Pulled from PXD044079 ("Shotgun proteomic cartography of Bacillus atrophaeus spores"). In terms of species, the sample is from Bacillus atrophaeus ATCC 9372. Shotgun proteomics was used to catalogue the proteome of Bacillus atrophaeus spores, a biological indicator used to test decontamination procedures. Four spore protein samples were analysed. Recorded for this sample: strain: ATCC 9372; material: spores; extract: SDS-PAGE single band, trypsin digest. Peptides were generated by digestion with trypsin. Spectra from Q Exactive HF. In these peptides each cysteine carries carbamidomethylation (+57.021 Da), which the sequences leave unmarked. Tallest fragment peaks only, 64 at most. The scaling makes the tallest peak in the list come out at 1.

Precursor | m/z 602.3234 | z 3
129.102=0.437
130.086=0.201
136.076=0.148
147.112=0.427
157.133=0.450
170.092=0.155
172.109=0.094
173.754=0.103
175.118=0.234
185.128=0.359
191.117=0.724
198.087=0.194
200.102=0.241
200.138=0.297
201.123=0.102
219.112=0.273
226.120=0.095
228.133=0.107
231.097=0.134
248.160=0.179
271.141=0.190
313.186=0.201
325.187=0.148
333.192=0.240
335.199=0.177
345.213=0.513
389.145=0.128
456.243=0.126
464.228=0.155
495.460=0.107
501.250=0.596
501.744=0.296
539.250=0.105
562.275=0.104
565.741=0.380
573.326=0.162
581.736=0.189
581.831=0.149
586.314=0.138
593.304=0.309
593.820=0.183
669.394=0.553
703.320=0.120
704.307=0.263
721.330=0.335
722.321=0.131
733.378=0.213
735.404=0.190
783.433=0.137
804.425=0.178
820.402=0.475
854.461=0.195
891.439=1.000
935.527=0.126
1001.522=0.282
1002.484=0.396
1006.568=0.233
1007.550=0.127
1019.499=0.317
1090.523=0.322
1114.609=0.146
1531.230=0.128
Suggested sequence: AFTENKLFANPVQPTK
Reliability: very strong, 99%
Modified residues: none; Molecular formula: C83H129N21O24; Error: -2.0 ppm; Share of listed intensity explained: 31%; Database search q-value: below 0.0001; Organism: Bacillus atrophaeus; Residues whose order the peaks leave open: A1-F2, T3-K6, P11-Q13
What each peak is: 147.112 (y1); 248.160 (y2); 345.213 (y3); 669.394 (y6); 335.199 (y6^2); 783.433 (y7); 854.461 (y8); 1001.522 (y9); 1114.609 (y10); 219.112 (b2); 804.425 (b7); 129.102 (y1-H2O); 130.086 (y1-NH3); 456.243 (y4-NH3); 228.133 (y4-H2O^2); 191.117 (a2); 325.187 (internal PVQ)
Apparently also in the isolation window: IAQAVQEMWK (2+), giving 185.128 (b2); 313.186 (b3); 333.192 (y2); 464.228 (y3); 721.330 (y5); 820.402 (y6); 891.439 (y7); 1019.499 (y8)